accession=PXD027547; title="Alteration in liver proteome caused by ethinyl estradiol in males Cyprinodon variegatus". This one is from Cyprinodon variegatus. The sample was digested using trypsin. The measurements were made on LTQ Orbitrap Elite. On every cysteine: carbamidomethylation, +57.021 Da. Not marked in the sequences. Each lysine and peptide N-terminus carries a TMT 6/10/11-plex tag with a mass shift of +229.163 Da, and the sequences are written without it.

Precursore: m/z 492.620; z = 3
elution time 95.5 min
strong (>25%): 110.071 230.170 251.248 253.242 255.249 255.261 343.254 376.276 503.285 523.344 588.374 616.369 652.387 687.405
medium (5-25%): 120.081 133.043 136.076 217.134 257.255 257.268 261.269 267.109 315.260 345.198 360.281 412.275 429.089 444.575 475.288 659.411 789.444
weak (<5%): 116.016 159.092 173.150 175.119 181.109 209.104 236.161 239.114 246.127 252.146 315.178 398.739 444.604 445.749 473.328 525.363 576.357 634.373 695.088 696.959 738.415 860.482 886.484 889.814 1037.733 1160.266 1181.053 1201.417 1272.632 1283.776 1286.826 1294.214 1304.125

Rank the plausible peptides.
{"ICLAHEFK": "high"}

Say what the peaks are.
H immonium: 110.07
F immonium: 120.08
C(cam) immonium: 133.04
AH-CO internal: 181.11
AH internal: 209.10
whole tag: 230.17
HE-CO internal: 239.11
HE internal: 267.11
a1: 315.26
b1: 343.25
y1: 376.28
a2: 475.29
b2: 503.29
y2: 523.34
a3: 588.37
b3: 616.37
y3-H2O: 634.37
y3: 652.39
a4: 659.41
b4: 687.41
y4: 789.44
y5: 860.48

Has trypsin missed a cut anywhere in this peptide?
No missed sites.